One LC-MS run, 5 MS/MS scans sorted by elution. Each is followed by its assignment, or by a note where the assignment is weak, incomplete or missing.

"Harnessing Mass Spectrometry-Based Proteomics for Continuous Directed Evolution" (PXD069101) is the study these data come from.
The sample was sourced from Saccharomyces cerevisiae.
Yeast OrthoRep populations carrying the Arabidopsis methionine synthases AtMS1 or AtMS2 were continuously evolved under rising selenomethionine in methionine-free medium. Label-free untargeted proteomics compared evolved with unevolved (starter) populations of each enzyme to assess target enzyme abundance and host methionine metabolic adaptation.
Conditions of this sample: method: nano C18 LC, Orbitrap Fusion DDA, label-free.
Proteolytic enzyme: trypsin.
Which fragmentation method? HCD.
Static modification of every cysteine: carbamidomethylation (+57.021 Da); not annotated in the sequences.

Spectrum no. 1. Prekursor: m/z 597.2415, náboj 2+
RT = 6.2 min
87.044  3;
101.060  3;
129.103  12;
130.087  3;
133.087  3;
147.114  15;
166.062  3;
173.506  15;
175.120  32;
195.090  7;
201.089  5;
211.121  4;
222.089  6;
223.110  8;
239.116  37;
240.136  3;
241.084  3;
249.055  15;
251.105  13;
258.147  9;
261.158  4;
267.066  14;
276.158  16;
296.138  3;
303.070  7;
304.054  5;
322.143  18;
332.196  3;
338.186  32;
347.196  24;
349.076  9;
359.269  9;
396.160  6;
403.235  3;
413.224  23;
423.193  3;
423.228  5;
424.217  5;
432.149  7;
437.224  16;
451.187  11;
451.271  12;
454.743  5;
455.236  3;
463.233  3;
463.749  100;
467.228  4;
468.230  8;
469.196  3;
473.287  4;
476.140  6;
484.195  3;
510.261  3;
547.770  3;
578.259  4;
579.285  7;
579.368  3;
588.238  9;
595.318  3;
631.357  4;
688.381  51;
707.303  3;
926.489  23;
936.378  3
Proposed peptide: QEDGGEDSNSR
Assignment confidence: good, 90%
Marked peaks: [(175.120, "y1"), (463.233, "y4"), (578.259, "y5"), (707.303, "y6"), (936.378, "y9"), (241.084, "b2-NH3"), (588.238, "parent-H2O²⁺")]

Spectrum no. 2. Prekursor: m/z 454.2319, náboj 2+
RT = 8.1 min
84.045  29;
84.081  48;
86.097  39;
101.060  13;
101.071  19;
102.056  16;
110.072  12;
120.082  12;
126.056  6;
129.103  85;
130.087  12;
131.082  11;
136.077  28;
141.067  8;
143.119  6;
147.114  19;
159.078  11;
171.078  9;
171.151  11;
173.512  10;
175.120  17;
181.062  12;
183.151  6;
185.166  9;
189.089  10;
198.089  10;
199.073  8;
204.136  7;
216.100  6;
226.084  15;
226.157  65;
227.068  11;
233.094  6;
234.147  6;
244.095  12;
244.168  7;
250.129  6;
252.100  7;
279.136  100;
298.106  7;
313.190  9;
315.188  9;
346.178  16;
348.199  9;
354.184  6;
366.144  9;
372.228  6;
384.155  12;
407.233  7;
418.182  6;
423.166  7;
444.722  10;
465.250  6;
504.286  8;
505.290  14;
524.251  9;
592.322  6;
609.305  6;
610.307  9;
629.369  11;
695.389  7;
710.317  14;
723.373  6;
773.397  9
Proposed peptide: TVSASSGNGK
Assignment confidence: speculative, 35%
Could also be: something unlisted [fair, 65%]
Marked peaks: [(147.114, "y1"), (204.136, "y2"), (129.103, "y1-H2O"), (130.087, "y1-NH3"), (84.081, "imm K-NH3")]

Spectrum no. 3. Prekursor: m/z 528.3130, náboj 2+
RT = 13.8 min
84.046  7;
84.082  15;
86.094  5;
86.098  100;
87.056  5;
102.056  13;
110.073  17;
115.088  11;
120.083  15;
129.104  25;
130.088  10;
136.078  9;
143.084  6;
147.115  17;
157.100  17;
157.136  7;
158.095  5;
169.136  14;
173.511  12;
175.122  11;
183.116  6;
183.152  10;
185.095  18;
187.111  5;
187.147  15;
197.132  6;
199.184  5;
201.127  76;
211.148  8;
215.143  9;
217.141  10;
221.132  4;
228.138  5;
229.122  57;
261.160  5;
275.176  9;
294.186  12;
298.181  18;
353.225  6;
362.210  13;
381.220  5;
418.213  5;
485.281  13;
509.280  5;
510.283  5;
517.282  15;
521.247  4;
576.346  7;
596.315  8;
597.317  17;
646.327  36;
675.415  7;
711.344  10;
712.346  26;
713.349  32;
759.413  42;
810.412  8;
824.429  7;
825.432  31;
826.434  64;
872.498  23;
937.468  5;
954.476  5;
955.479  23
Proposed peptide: (-17.03)-QGLVVSVDKK
Assignment confidence: good, 90%
Marked peaks: [(147.115, "y1"), (576.346, "y5"), (675.415, "y6"), (381.220, "b4"), (130.088, "y1-NH3"), (84.046, "a1"), (84.082, "imm K-NH3"), (86.098, "imm L/I")]

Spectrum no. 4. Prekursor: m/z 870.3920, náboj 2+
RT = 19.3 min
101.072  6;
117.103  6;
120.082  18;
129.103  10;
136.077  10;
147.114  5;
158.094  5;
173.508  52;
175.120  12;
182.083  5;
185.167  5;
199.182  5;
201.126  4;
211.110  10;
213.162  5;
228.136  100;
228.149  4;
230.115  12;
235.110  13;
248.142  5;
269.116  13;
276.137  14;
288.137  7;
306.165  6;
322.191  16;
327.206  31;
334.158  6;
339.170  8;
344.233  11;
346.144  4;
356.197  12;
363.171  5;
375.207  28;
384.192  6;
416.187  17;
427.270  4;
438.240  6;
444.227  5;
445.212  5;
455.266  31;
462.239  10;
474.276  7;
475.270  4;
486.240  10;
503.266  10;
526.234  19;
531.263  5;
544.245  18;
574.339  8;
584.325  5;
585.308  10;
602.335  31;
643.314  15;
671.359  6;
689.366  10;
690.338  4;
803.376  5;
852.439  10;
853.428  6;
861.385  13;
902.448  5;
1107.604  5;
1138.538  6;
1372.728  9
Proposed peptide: QQESETDFWNNVSR
Assignment confidence: tentative, 60%
Could also be: something unlisted [tentative, 40%]
Marked peaks: [(175.120, "y1"), (475.270, "y4"), (1138.538, "y9"), (158.094, "y1-NH3"), (101.072, "a1"), (861.385, "parent-H2O²⁺"), (120.082, "imm F")]

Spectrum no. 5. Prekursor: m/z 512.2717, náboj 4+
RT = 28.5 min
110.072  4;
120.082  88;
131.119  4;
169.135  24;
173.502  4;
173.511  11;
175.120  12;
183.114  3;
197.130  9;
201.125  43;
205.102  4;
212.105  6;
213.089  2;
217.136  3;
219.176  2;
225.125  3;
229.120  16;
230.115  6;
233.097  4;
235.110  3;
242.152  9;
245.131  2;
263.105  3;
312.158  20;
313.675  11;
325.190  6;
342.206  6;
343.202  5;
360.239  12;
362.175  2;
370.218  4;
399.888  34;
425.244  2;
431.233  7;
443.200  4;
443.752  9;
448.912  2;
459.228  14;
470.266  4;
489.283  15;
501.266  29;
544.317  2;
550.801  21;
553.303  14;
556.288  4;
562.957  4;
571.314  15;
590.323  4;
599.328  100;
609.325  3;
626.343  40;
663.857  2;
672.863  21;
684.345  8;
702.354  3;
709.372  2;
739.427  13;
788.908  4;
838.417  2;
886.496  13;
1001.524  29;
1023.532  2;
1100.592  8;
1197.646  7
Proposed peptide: DLLQTMFPVDFIHEGKR
Assignment confidence: firm, 99%
Marked peaks: [(175.120, "y1"), (360.239, "y3"), (489.283, "y4"), (626.343, "y5"), (313.675, "y5²⁺"), (739.427, "y6"), (370.218, "y6²⁺"), (886.496, "y7"), (443.752, "y7²⁺"), (1001.524, "y8"), (501.266, "y8²⁺"), (1100.592, "y9"), (550.801, "y9²⁺"), (1197.646, "y10"), (599.328, "y10²⁺"), (399.888, "y10³⁺"), (672.863, "y11²⁺"), (448.912, "y11³⁺"), (788.908, "y13²⁺"), (229.120, "b2"), (342.206, "b3"), (470.266, "b4"), (571.314, "b5"), (702.354, "b6"), (590.323, "y10-H2O²⁺"), (663.857, "y11-H2O²⁺"), (553.303, "b5-H2O"), (684.345, "b6-H2O"), (201.125, "a2"), (1023.532, "parent²⁺"), (169.135, "int PV-CO"), (197.130, "int PV"), (205.102, "int TM-CO"), (212.105, "int QT-H2O"), (217.136, "int FP-CO"), (230.115, "int QT"), (233.097, "int TM"), (235.110, "int DF-CO"), (242.152, "int LQ"), (245.131, "int FP"), (263.105, "int DF"), (312.158, "int PVD"), (325.190, "int LQT-H2O"), (343.202, "int LQT"), (362.175, "int VDF"), (459.228, "int FPVD"), (709.372, "int PVDFIH"), (110.072, "imm H"), (120.082, "imm F")]